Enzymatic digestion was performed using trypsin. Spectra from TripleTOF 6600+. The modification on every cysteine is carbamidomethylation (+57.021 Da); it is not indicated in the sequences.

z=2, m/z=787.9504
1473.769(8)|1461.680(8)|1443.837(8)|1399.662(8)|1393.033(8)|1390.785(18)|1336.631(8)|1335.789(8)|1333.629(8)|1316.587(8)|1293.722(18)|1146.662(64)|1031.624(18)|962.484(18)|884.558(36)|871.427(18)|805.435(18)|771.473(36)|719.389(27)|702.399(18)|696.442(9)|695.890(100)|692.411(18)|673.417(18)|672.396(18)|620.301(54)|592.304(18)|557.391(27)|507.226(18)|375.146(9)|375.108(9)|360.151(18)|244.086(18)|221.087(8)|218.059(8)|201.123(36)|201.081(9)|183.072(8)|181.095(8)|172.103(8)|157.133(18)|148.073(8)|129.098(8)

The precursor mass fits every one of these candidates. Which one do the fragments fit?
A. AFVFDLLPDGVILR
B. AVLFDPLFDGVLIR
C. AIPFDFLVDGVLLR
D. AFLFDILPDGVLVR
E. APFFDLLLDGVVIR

C

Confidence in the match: 99%
Matched peaks:
672.396  y6
771.473  y7
884.558  y8
1031.624  y9
1146.662  y10
1293.722  y11
1390.785  y12
695.890  y12²⁺
157.133  a2
507.226  internal-PFDF